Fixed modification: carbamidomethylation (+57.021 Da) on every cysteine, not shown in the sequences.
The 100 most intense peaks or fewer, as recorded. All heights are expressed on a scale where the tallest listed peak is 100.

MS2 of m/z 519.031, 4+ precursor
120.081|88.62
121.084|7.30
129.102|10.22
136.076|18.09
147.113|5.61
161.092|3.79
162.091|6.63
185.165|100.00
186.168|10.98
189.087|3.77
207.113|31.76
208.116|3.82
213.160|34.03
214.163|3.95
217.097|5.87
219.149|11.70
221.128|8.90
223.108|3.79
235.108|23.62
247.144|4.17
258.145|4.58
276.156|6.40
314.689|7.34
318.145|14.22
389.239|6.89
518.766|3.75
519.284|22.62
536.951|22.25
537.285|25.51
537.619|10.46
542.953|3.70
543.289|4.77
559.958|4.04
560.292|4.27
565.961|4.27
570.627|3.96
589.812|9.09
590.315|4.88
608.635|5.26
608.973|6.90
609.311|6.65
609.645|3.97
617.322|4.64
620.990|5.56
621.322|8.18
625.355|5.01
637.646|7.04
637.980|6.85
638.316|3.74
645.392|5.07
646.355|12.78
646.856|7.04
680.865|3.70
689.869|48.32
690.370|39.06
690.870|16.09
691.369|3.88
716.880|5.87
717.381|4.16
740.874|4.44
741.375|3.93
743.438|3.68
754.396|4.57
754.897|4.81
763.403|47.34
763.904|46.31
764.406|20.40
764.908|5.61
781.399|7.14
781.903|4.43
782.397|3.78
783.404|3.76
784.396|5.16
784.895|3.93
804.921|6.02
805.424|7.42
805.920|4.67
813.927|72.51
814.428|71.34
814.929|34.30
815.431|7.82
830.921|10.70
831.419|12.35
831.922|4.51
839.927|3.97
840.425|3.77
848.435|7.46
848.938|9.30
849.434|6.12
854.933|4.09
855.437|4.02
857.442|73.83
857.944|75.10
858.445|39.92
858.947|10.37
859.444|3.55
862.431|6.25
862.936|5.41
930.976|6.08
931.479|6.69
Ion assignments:
imm F 120.08
imm F 13C 121.08
y1-H2O 129.10
y1 147.11
internal ST-CO 161.09
a2 185.17
a2 13C 186.17
internal ST 189.09
internal FS-CO 207.11
internal FS-CO 13C 208.12
b2 213.16
b2 13C 214.16
internal FS-H2O 217.10
internal VF-CO 219.15
internal FS 235.11
internal VF 247.14
y2-H2O 258.15
y2 276.16
y5-NH3++ 314.69
y3 389.24
y13+++ 542.95
y13+++ 13C 543.29
y9++ 589.81
y9++ 13C 590.32
y15+++ 620.99
y15+++ 13C 621.32
y5 645.39
y10++ 646.36
y10++ 13C 646.86
y11-H2O++ 680.87
y11++ 689.87
y11++ 13C 690.37
y11++ 13C2 690.87
y11++ 13C3 691.37
y12-H2O++ 754.40
y12-NH3++ 754.90
y12++ 763.40
y12++ 13C 763.90
y12++ 13C2 764.41
y12++ 13C3 764.91
y13-H2O++ 804.92
y13-H2O++ 13C 805.42
y13-H2O++ 13C2 805.92
y13++ 813.93
y13++ 13C 814.43
y13++ 13C2 814.93
y13++ 13C3 815.43
y14-H2O++ 848.44
y14-NH3++ 848.94
y14-NH3++ 13C 849.43
y14++ 857.44
y14++ 13C 857.94
y14++ 13C2 858.45
y14++ 13C3 858.95
y15++ 930.98
y15++ 13C 931.48
Leading candidate: LVFSTFSLFRDDQKLEK
Certainty: 0.99
Modified residues: none | Chemical formula: C96H149N23O28 | Share of listed intensity explained: 78% | Backbone bonds with an ion: 11 of 16 | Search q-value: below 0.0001 | Source protein: Steroid 17-alpha-hydroxylase/17,20 lyase (Cyp17a1, P27786) | Residues: 127-143 | Taxon: Mus musculus | Measured neutral mass: 2072.095 Da

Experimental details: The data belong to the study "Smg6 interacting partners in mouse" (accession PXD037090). This sample is of Mus musculus origin. The sample: material: chromatoid body from testis; genotype: Smg6 germ-cell conditional knockout (Ngn3-Cre); extract: DDX4 immunoprecipitation (chromatoid body isolation). Cleavage enzyme: trypsin. Precursors were fragmented using HCD; instrument: LTQ Orbitrap Elite.